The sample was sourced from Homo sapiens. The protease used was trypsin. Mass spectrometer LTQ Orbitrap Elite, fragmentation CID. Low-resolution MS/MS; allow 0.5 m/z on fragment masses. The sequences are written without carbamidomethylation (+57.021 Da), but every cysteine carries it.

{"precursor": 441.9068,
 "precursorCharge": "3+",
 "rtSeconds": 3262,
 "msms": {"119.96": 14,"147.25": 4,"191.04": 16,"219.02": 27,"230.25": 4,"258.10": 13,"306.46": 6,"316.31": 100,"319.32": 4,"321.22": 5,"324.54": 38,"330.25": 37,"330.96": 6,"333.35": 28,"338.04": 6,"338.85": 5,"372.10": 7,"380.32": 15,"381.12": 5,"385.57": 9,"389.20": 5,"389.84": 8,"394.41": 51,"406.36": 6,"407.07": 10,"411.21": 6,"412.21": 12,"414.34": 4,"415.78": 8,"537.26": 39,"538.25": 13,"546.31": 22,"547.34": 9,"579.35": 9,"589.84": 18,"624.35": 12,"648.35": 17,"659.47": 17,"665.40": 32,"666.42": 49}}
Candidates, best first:
- IREFIQDFQK (confidence 0.90)
PTMs: none; Molecular formula: C61H94N16O17; Explained intensity: 44%; Cleavages seen: 4 of 9; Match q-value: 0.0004; Protein's organism: Homo sapiens
Ion assignments:
119.96: imm F
147.25: y(1)
258.10: y(2)-17
321.22: b(5)-18(2+)
330.25: b(5)(2+)
333.35: y(5)(2+)
389.84: y(6)(2+)
394.41: b(6)(2+)
537.26: y(4)
538.25: y(4) iso1
546.31: b(4)
547.34: b(4) iso1
648.35: y(5)-17
659.47: b(5)
665.40: y(5)